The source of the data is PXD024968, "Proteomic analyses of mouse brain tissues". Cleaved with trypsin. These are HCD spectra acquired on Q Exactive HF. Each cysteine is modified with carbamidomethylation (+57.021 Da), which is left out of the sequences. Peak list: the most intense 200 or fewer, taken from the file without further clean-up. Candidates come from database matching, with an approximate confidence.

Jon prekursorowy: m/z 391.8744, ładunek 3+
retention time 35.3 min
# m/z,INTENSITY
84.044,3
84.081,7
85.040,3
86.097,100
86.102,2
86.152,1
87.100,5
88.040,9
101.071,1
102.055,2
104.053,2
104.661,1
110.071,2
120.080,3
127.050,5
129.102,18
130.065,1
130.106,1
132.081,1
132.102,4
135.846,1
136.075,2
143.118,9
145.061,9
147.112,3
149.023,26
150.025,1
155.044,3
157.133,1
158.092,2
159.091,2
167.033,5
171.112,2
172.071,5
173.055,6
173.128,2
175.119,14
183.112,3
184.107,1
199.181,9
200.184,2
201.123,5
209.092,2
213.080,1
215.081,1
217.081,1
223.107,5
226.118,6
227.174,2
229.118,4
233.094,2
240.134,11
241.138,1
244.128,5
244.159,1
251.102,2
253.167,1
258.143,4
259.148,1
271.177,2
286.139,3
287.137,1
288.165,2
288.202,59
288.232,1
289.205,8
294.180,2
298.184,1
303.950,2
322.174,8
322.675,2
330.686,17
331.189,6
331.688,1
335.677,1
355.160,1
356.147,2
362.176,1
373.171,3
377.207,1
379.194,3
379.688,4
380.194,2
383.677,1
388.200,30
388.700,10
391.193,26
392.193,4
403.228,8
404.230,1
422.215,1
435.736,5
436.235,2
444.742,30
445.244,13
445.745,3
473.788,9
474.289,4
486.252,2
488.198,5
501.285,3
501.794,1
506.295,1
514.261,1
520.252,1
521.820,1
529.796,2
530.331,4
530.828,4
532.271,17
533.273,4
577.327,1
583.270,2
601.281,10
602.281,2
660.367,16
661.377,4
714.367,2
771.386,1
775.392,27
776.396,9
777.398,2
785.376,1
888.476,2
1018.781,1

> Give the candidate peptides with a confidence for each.
DGIIDKEDLR
Confidence in the match: 99%

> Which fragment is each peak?
84.044,imm(E-H2O)
84.081,imm(K-NH3)
86.097,imm(L/I)
87.100,imm(L/I) M+1
88.040,a1
102.055,imm(E)
143.118,int. GI-CO
145.061,a2
155.044,b2-H2O
158.092,y1-NH3
171.112,int. GI
173.055,b2
175.119,y1
199.181,int. II-CO
200.184,int. II-CO M+1
201.123,int. ID-CO
227.174,int. II
229.118,int. ID
244.128,int. DK
258.143,a3
259.148,a3 M+1
271.177,y2-NH3
286.139,b3
288.202,y2
289.205,y2 M+1
322.174,y5-NH3^2
322.675,y5-NH3^2 M+1
330.686,y5^2
331.189,y5^2 M+1
331.688,y5^2 M+2
355.160,int. DKE-H2O
373.171,int. DKE
379.194,y6-H2O^2
379.688,y6-NH3^2
380.194,y6-NH3^2 M+1
388.200,y6^2
388.700,y6^2 M+1
403.228,y3
404.230,y3 M+1
435.736,y7-H2O^2
436.235,y7-H2O^2 M+1
444.742,y7^2
445.244,y7^2 M+1
445.745,y7^2 M+2
486.252,int. IDKE
488.198,int. DKED
501.285,y8^2
514.261,y4-H2O
529.796,y9^2
532.271,y4
533.273,y4 M+1
660.367,y5
771.386,b7
775.392,y6
776.396,y6 M+1
777.398,y6 M+2
888.476,y7

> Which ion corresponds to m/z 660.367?
The ion y5 accounts for m/z 660.367: the last 5 residues (KEDLR), charge 1+.

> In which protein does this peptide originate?
Myosin regulatory light chain 11 (Myl11, P97457), residues 42 to 51; number of other genes with the same peptide: 1.

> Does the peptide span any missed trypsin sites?
The missed-cleavage count is 1, with no cut after K6.

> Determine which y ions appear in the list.
y1, y2, y3, y4, y5, y6, y7, y8 and y9.